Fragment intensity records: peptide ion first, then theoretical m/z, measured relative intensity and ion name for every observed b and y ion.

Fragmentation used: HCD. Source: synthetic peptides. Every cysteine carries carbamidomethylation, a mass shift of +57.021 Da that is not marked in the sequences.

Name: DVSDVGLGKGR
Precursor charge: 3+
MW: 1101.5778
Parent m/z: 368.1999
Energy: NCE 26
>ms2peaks
175.12: 4 y1
209.13: 1 y4 2+
215.10: 12 b2
232.14: 3 y2
294.18: 14 y6 2+
302.13: 3 b3
343.72: 30 y7 2+
360.24: 2 y3
401.23: 9 y8 2+
417.26: 18 y4
444.75: 100 y9 2+
494.28: 2 y10 2+
530.34: 6 y5
587.36: 35 y6
686.43: 7 y7

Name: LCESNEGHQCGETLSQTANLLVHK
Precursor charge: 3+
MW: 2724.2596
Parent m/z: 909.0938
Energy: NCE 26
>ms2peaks
274.12: 60 b2
284.17: 40 y2
555.82: 40 y10 2+
662.88: 40 y12 2+
701.26: 40 b12 2+
751.79: 40 b13 2+
794.49: 40 y7
808.33: 20 b14 2+
895.54: 80 y8
997.00: 40 y18 2+
1023.59: 40 y9
1110.63: 100 y10
1162.06: 40 y21 2+
1226.58: 100 y22 2+

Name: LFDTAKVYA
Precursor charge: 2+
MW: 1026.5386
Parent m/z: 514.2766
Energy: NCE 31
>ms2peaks
253.12: 37 y2
261.16: 61 b2
376.19: 20 b3
477.23: 5 b4
480.28: 29 y4
548.27: 7 b5
551.32: 22 y5
652.37: 39 y6
676.37: 9 b6
767.39: 100 y7
775.43: 42 b7
914.46: 34 y8
938.50: 10 b8

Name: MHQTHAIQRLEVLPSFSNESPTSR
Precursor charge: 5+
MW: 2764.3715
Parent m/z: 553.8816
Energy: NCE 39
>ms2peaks
175.12: 26 y1
230.63: 18 y4 2+
262.15: 9 y2
269.11: 41 b2
274.15: 1 y5 2+
318.14: 4 b5 2+
353.66: 2 b6 2+
363.20: 24 y3
397.17: 16 b3
406.22: 1 b10 3+
449.23: 7 b11 3+
460.25: 100 y4
482.25: 10 b12 3+
498.21: 7 b4
519.95: 1 b13 3+
547.28: 54 y5
552.28: 8 b9 2+
581.31: 3 b15 3+
608.82: 10 b10 2+
635.27: 4 b5
659.34: 9 b17 3+
673.34: 71 b11 2+
676.33: 15 y6
706.31: 5 b6
722.88: 70 b12 2+
779.42: 41 b13 2+
790.37: 9 y7
819.39: 3 b7
827.95: 2 b14 2+
871.46: 5 b15 2+
877.40: 3 y8
1345.68: 3 b11
1444.75: 2 b12

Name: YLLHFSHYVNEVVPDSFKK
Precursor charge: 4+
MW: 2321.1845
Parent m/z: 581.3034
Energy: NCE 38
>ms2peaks
147.11: 19 y1
275.21: 23 y2
277.15: 30 b2
361.20: 40 y6 2+
390.24: 1 b3
422.28: 9 y3
425.55: 1 b10 3+
449.73: 33 b7 2+
509.31: 34 y4
527.30: 10 b4
531.26: 46 b8 2+
580.80: 25 b9 2+
581.81: 6 y10 2+
605.30: 2 b15 3+
624.34: 33 y5
634.31: 4 b16 3+
637.82: 62 b10 2+
674.37: 11 b5
702.34: 57 b11 2+
721.39: 100 y6
751.88: 3 b12 2+
761.40: 8 b6
820.46: 9 y7
898.46: 25 b7
1061.52: 15 b8
1160.59: 8 b9
1162.61: 3 y10
1274.63: 3 b10
1403.67: 3 b11

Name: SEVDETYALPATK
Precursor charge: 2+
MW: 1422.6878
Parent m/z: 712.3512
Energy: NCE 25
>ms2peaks
147.11: 3 y1
217.08: 80 b2
248.16: 6 y2
316.15: 18 b3
319.20: 3 y3
416.25: 100 y4
431.18: 11 b4
529.33: 20 y5
560.22: 7 b5
600.37: 29 y6
604.31: 5 y11 2+
661.27: 6 b6
763.43: 32 y7
824.33: 2 b7
864.48: 31 y8
895.37: 5 b8
993.53: 15 y9
1008.45: 5 b9
1108.55: 37 y10
1207.62: 17 y11

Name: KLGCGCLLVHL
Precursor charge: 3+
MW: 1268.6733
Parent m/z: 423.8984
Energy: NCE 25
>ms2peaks
132.10: 3 y1
230.12: 2 b4 2+
241.16: 11 y4 2+
242.19: 7 b2
258.63: 4 b5 2+
269.16: 73 y2
297.70: 7 y5 2+
299.21: 2 b3
338.65: 15 b6 2+
368.23: 66 y3
377.72: 6 y6 2+
395.19: 4 b7 2+
459.24: 11 b4
481.31: 100 y4
486.24: 2 y8 2+
514.75: 2 y9 2+
516.26: 27 b5
569.80: 1 b10 2+
594.40: 70 y5
676.29: 72 b6
754.43: 7 y6
789.37: 29 b7
811.45: 6 y7
902.46: 2 b8

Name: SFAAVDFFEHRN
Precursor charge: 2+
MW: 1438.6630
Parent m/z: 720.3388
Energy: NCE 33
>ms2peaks
133.06: 1 y1
235.11: 77 b2
289.16: 12 y2
306.14: 100 b3
377.18: 41 b4
425.20: 6 y6 2+
426.22: 37 y3
476.25: 5 b5
482.72: 10 y7 2+
532.25: 12 y8 2+
555.26: 18 y4
567.77: 15 y9 2+
591.28: 2 b6
603.29: 20 y10 2+
676.82: 3 y11 2+
702.33: 28 y5
849.40: 53 y6
964.43: 91 y7
1063.50: 43 y8
1134.53: 33 y9
1205.57: 31 y10

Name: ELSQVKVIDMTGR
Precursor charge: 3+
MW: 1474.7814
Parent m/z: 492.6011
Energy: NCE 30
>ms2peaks
175.12: 8 y1
232.14: 9 y2
232.62: 2 y4 2+
243.13: 7 b2
333.19: 37 y3
346.67: 2 y6 2+
460.26: 20 y8 2+
464.23: 53 y4
509.79: 13 y9 2+
573.82: 2 y10 2+
579.26: 100 y5
617.33: 61 y11 2+
673.88: 5 y12 2+
692.34: 49 y6
784.46: 5 b7
791.41: 34 y7
919.50: 16 y8
1018.57: 6 y9

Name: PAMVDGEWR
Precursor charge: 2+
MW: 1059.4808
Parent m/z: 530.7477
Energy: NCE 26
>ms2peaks
169.10: 68 b2
175.12: 4 y1
300.14: 37 b3
361.20: 17 y2
399.21: 16 b4
446.70: 4 y7 2+
490.24: 1 y3
514.23: 15 b5
547.26: 30 y4
662.29: 65 y5
700.30: 5 b7
761.36: 60 y6
892.40: 100 y7
963.44: 53 y8

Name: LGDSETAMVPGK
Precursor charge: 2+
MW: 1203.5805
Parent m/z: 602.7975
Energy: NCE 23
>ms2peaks
147.11: 2 y1
171.11: 7 b2
204.13: 4 y2
286.14: 9 b3
301.19: 100 y3
373.17: 5 b4
400.26: 13 y4
502.21: 7 b5
517.74: 1 y10 2+
531.30: 8 y5
602.33: 24 y6
674.30: 4 b7
703.38: 22 y7
805.34: 9 b8
832.42: 8 y8
904.41: 24 b9
919.46: 10 y9
1034.48: 9 y10
1091.50: 13 y11